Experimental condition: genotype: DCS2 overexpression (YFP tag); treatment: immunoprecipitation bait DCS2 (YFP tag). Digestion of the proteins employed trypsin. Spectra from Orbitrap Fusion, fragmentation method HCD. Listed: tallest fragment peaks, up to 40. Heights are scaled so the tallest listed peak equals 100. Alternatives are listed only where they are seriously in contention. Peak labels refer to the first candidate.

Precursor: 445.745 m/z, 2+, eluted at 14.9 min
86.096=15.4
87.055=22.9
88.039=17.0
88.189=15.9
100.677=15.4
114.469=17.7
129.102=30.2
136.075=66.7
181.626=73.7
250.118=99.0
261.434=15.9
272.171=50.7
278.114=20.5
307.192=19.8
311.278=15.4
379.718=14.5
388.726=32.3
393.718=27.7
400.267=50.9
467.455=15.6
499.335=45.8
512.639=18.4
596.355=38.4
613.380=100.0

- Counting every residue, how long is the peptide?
  7 residues long.

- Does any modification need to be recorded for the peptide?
  No, there is none to report.

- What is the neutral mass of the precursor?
  Evaluating 2 × (m/z − 1.00728) gives 889.475 Da.

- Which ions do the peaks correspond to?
  a1 = 87.06, imm. Y = 136.08, a2 = 250.12, y2 = 272.17, b2 = 278.11, y5^2 = 307.19, y6^2 = 388.73, y3 = 400.27, y4 = 499.34, y5-NH3 = 596.36, y5 = 613.38

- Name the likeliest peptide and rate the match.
  NYNVKPR, very high, 99%